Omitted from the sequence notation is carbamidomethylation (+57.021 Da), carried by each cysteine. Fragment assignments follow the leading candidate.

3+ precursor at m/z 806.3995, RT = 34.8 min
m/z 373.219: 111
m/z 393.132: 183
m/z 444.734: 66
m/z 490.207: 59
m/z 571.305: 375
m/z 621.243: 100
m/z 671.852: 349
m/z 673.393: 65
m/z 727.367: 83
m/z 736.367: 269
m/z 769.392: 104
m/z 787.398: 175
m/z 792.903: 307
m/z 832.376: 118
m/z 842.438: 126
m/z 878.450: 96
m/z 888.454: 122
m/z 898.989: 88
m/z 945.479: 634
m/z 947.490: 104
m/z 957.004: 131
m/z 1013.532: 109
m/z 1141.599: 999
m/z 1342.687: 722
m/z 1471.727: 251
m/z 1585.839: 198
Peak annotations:
y3 +TPR: 373.219
y7: 787.398
y8 +T: 888.454
y8++: 444.734
y9 +G: 945.479
y11 +PV: 1141.599
y11++: 571.305
y14 +GGS: 1342.687
y14++: 671.852
y15 +E: 1471.727
y15++: 736.367
y16++ +L: 792.903
y17++ +V: 842.438
y18++ +L: 898.989
b3 +MNM(+15.99): 393.132
b5 +LD: 621.243
y7-H2O: 769.392
y15-H2O++: 727.367
y19-H2O++: 947.490
Best match: MNM(+15.99)LDLVLEGGSPVGTDNGKTPR
Conf.: leaning, 75%
Other possibilities: M(+15.99)NMLDLVLEGGSPVGTDNGKTPR (doubtful, 25%)
The peaks do not settle the modification site.

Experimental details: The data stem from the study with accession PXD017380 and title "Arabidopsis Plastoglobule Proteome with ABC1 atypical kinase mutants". Biological source: Arabidopsis thaliana. The sample: strain: Col-0; time: 2.5 weeks growth; medium: soil, 16 hour photoperiod. Proteins were digested with trypsin. MS used: Q Exactive.